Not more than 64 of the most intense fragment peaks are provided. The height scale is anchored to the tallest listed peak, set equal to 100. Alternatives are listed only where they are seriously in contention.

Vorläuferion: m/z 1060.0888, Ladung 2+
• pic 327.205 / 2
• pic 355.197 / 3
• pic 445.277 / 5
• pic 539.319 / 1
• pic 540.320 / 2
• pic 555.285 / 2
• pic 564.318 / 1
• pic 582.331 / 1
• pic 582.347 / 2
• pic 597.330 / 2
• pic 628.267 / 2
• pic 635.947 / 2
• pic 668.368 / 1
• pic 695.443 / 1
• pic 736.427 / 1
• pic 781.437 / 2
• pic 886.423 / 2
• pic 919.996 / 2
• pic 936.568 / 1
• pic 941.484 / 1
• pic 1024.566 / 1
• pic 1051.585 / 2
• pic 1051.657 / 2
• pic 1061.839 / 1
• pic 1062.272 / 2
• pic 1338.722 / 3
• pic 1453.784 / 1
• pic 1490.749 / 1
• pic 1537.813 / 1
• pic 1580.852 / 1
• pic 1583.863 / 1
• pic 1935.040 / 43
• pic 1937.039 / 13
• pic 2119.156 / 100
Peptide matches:
1) AIPSGIEIC[Carbamidomethyl]EIQLLHLANK (almost certain, 99%)
Mods: carbamidomethylation on C9
Elemental formula: C94H159N25O28S
Precursor mass error: +5.8 ppm
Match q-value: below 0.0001
Order not shown by the fragments: P3-I6, E10-I11, Q12-L14, L16-K19
Annotation: 445.277 [y4], 582.331 [y5], 936.568 [y8], 1338.722 [y11], 1580.852 [y13], 1935.040 [y17], 1024.566 [y18^2+], 539.319 [b6], 668.368 [b7], 781.437 [b8], 941.484 [b9], 1537.813 [b14], 1051.585 [prec-NH3^2+], 2119.156 [prec], 355.197 [internal IPSG], 597.330 [internal PSGIEI]

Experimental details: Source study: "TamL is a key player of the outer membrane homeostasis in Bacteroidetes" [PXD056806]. The sample originates from Flavobacterium johnsoniae. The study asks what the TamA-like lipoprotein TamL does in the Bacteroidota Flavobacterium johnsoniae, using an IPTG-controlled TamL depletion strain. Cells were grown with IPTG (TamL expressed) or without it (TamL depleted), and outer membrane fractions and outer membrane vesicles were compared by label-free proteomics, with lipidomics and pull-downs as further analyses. Sample details: medium: CYE medium. Enzymatic digestion was performed using trypsin. Instrument | timsTOF Pro.